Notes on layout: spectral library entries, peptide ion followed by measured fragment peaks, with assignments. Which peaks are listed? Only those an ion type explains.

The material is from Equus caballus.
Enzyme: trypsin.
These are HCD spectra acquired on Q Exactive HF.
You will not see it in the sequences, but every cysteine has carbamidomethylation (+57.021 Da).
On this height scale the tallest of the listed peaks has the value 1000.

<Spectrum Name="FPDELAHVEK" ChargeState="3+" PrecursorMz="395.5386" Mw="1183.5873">
<mass_to_charge>84.0454 84.0817 86.0973 88.0399 102.0558 110.0721 120.0815 129.1029 130.0871 147.1134 185.0930 209.1048 213.0880 217.0831 217.1341 237.1357 245.0776 256.6461 258.1458 276.1563 308.1731 322.1884 332.1599 342.1313 346.5150 358.1622 366.1786 375.2260 404.2259 437.2164 451.2330 455.2186 470.7427 512.2856 519.2689 526.2523 583.3227 663.3087 696.4063 825.4478 940.4768</mass_to_charge>
<abundance>22 99 342 17 24 164 1000 75 55 87 71 21 87 56 31 28 63 29 44 39 30 30 45 59 163 18 16 56 23 32 16 43 54 63 62 17 75 40 64 38 82</abundance>
<ann>"immonium E-H2O" "immonium K-NH3" "immonium L/I" "immonium D" "immonium E" "immonium H" "immonium F" "y1-H2O" "y1-NH3" "y1" "internal PD-CO" "internal AH" "internal PD" "internal DE-CO" "a2" "internal HV" "internal DE" "y4++" "y2-H2O" "y2" "internal AHV" "internal LAH" "a3" "internal PDE" "y9+++" "internal DEL" "internal HVE" "y3" "y7-H2O++" "internal AHVE" "internal ELAH" "internal PDEL" "y8++" "y4" "y9++" "internal PDELA" "y5" "internal PDELAH" "y6" "y7" "y8"</ann>
</Spectrum>
Probability: 0.99

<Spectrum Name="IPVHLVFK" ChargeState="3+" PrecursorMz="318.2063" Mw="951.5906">
<mass_to_charge>70.0661 72.0817 84.0817 86.0973 110.0721 120.0816 129.1030 130.0870 147.1135 197.1294 213.1608 223.1562 237.1357 251.1513 276.1718 280.5111 294.1828 322.2010 334.1890 350.2202 371.7356 393.2516 419.2788 420.2624 447.2728 449.2878 497.2888 506.3360 546.3422 643.3951 742.4642</mass_to_charge>
<abundance>319 39 86 1000 87 78 100 63 116 50 11 24 25 67 16 31 76 100 54 86 31 45 12 74 54 18 23 41 38 100 38</abundance>
<ann>"immonium P" "immonium V" "immonium K-NH3" "immonium L/I" "immonium H" "immonium F" "y1-H2O" "y1-NH3" "y1" "y3++" "internal LV" "internal HL-CO" "internal VH" "internal HL" "y2-H2O" "y7+++" "y2" "y5++" "internal PVH" "internal VHL" "y6++" "y3" "a4" "y7++" "b4" "internal VHLV" "internal HLVF" "y4" "internal PVHLV" "y5" "y6"</ann>
</Spectrum>
Probability: 0.99

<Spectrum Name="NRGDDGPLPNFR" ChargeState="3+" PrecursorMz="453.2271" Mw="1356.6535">
<mass_to_charge>120.0816 175.1202 267.1463 322.1884 436.2337 516.2600 533.2856 558.2316 597.2379 615.2513 646.3654</mass_to_charge>
<abundance>648 260 157 93 115 65 1000 113 58 925 60</abundance>
<ann>"immonium F" "y1" "y4++" "y2" "y3" "y4-NH3" "y4" "b5" "b6-H2O" "b6" "y5"</ann>
</Spectrum>
Probability: 0.99